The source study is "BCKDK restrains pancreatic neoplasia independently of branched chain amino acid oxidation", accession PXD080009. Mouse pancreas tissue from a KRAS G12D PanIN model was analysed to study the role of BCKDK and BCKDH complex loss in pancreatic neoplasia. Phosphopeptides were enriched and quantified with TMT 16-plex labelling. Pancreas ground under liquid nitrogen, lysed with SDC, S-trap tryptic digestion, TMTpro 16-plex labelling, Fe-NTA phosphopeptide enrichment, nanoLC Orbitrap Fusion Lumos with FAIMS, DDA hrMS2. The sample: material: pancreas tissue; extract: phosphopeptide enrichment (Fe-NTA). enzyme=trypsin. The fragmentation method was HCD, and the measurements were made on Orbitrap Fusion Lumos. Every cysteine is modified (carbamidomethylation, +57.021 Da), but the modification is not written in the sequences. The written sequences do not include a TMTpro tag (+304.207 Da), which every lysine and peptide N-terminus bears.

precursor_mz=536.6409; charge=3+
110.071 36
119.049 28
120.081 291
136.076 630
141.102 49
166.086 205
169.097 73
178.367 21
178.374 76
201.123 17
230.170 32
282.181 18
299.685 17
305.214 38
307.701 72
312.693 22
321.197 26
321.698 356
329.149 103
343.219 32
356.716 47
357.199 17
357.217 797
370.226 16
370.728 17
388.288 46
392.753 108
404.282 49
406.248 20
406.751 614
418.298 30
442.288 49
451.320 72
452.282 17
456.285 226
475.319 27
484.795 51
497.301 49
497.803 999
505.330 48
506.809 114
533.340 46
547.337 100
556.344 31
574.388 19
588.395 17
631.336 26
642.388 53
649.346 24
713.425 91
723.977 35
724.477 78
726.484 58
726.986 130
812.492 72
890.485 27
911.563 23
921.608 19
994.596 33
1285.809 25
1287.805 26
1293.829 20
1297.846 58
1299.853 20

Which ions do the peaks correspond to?
mz,ion
166.09,y1
329.15,y2
404.28,b1
505.33,b2
642.39,b3
321.70,b3^2+
713.43,b4
357.22,b4^2+
812.49,b5
406.75,b5^2+
911.56,b6
456.29,b6^2+
506.81,b7^2+
556.34,b8^2+
312.69,b3-H2O^2+
994.60,b7-H2O
497.80,b7-H2O^2+
547.34,b8-H2O^2+
141.10,internal-PA-CO
169.10,internal-PA
201.12,internal-VT
110.07,immonium H
120.08,immonium F
136.08,immonium Y
305.21,whole tag

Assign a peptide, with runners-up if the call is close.
VTHAVVTVPAYF
Confidence in the match: 99%

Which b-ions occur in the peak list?
b1, b2, b3, b4, b5, b6, b7 and b8.